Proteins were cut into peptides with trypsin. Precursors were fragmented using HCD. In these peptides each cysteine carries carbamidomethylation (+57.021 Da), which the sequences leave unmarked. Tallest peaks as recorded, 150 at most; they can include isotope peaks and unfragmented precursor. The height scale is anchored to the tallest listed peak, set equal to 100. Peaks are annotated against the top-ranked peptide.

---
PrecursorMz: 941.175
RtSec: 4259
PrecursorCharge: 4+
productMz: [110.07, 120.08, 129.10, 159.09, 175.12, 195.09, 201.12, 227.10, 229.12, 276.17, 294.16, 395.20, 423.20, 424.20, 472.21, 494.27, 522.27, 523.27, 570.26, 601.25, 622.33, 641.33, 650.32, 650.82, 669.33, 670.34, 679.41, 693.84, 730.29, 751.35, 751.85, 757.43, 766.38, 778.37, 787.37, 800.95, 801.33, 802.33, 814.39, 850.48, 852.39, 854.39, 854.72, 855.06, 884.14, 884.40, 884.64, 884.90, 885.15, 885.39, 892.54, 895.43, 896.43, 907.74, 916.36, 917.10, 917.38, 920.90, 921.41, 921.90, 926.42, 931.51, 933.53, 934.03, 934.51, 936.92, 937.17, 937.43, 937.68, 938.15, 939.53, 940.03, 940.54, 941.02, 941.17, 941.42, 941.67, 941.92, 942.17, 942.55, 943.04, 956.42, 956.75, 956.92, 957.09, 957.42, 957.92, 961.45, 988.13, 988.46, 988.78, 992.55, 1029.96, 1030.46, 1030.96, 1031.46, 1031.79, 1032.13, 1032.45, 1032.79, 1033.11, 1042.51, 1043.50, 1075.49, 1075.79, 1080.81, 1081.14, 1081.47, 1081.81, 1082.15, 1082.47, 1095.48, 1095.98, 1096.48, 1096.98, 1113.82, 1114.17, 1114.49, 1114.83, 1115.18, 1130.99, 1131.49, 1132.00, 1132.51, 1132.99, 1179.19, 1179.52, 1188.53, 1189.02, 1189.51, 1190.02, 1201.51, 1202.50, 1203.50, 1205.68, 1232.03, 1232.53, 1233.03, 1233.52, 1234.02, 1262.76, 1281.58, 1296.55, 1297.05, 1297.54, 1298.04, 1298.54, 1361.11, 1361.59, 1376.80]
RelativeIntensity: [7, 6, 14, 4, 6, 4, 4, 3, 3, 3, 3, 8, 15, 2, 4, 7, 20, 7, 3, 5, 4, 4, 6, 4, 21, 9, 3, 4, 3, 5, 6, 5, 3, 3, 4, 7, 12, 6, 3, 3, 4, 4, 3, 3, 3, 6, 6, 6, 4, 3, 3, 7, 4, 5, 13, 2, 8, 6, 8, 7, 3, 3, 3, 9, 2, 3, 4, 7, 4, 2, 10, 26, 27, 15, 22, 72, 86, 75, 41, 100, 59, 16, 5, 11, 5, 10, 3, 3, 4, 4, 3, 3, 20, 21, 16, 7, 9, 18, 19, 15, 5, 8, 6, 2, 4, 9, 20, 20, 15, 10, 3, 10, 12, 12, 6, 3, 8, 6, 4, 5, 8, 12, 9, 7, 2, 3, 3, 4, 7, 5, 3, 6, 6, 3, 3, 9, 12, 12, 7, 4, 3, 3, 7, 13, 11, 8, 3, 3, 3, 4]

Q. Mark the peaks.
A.
H immonium: 110.07
F immonium: 120.08
W immonium: 159.09
y1: 175.12
GH internal: 195.09
a2: 201.12
PE internal: 227.10
b2: 229.12
FK internal: 276.17
GHV internal: 294.16
a4: 395.20
b4: 423.20
b4 isotope: 424.20
y3: 472.21
a5: 494.27
b5: 522.27
b5 isotope: 523.27
y4: 601.25
b11^2: 650.32
b11^2 isotope: 650.82
b6: 669.33
b6 isotope: 670.34
b12^2: 693.84
y5: 730.29
b13^2: 751.35
b13^2 isotope: 751.85
b7: 766.38
y6: 801.33
y6 isotope: 802.33
b15^2: 852.39
b23^3: 854.39
b23^3 isotope: 854.72
b23^3 2nd isotope: 855.06
y14^2: 885.39
b8: 895.43
b8 isotope: 896.43
y7: 916.36
y15^2: 920.90
y15^2 isotope: 921.41
y15^2 2nd isotope: 921.90
precursor-17^4: 936.92
precursor-17^4 isotope: 937.17
precursor-17^4 2nd isotope: 937.43
precursor-17^4 3rd isotope: 937.68
precursor^4: 941.17
precursor^4 isotope: 941.42
precursor^4 2nd isotope: 941.67
precursor^4 3rd isotope: 941.92
y16^2: 956.42
y16^2 isotope: 956.92
y16^2 2nd isotope: 957.42
y16^2 3rd isotope: 957.92
b17^2: 961.45
y17^2: 1029.96
y17^2 isotope: 1030.46
y17^2 2nd isotope: 1030.96
y17^2 3rd isotope: 1031.46
b9: 1042.51
y27^3: 1080.81
y27^3 isotope: 1081.14
y27^3 2nd isotope: 1081.47
y27^3 3rd isotope: 1081.81
y18^2: 1095.48
y18^2 isotope: 1095.98
y18^2 2nd isotope: 1096.48
y18^2 3rd isotope: 1096.98
y28^3: 1113.82
y19^2: 1130.99
y19^2 isotope: 1131.49
y19^2 2nd isotope: 1132.00
y19^2 3rd isotope: 1132.51
y9: 1201.51
y9 isotope: 1202.50
y9 2nd isotope: 1203.50
y21^2: 1232.03
y21^2 isotope: 1232.53
y21^2 2nd isotope: 1233.03
y21^2 3rd isotope: 1233.52
y22^2: 1296.55
y22^2 isotope: 1297.05
y22^2 2nd isotope: 1297.54
y22^2 3rd isotope: 1298.04

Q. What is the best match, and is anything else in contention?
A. VEGHVFPEFKESDAMFAAERAPDWVDAEECHR
Confidence: 99%